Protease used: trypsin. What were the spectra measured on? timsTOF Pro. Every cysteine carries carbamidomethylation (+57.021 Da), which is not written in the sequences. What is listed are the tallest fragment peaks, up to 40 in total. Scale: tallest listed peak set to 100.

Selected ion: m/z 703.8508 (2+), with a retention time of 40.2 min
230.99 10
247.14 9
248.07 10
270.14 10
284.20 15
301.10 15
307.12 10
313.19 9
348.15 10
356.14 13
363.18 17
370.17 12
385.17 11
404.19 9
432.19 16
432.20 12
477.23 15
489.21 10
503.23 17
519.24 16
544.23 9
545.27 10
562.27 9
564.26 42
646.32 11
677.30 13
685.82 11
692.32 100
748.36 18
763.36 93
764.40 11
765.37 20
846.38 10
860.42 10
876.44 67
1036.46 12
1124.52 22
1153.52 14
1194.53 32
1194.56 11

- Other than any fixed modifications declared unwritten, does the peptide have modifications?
  No, there is none to report.

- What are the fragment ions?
  363.18 is y3 +SEK; 477.23 is y4 +N; 564.26 is y5 +S; 692.32 is y6 +Q; 763.36 is y7 +A; 876.44 is y8 +I; 1036.46 is y9 +C; 1194.53 is y11 +AS; 284.20 is b3 +VLA; 248.07 is internal SC; 313.19 is internal IAQ; 432.19 is internal LASC

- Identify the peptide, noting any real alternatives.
  - VLASCIAQSNSEK (99%)

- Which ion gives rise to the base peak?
  mz=692.32; ion=y6; description=the last 6 residues (QSNSEK), charge 1+

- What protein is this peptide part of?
  Protein kinase C-like 1 (pck1, P36582), residues 457 to 469.